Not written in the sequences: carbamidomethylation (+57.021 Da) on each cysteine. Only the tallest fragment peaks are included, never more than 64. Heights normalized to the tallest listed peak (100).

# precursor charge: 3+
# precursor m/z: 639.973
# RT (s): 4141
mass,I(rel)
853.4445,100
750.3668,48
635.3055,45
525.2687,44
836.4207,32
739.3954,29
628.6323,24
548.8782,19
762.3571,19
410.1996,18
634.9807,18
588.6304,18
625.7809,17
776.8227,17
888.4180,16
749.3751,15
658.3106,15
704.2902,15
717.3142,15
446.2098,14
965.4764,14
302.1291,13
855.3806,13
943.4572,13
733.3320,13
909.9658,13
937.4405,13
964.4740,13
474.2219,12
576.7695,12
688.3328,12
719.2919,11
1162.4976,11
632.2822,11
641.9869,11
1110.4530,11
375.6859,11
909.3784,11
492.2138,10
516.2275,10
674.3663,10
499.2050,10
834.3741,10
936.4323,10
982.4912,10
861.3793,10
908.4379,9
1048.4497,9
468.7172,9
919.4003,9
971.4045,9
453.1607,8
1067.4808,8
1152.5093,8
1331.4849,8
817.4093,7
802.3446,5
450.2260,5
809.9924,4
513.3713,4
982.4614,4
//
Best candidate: KSFSWNWENTLNYTK (prob. 90%)
Modifications: none
Theoretical neutral mass: 1916.9057 Da
Matched intensity: 41%
Backbone bonds with an ion: 6 of 14
Protein match: TonB-linked outer membrane protein, SusC/RagA family (SAMN05444388_101374, A0A1M5GE35)
Protein positions: 511-525
Species: Flavobacterium johnsoniae
Stretches of unproven order: K1-S4, W5-N6, T10-L11, N12-K15
What each peak is:
y4: 525.2687
y6: 739.3954
y7: 853.4445
y8: 982.4912
b4: 450.2260
b6: 750.3668
b6 2+: 375.6859
b7: 936.4323
b7 2+: 468.7172
y7-NH3: 836.4207
y8-H2O: 964.4740
y8-NH3: 965.4764
b6-NH3: 733.3320
b7-NH3: 919.4003
b8-NH3: 1048.4497
b9-NH3: 1162.4976
b10-NH3 2+: 632.2822
b11-H2O 2+: 688.3328

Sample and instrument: The sample was prepared from Flavobacterium johnsoniae. Sample details: medium: CYE medium. The peptides come from proteins digested with trypsin. The spectra were recorded on timsTOF Pro.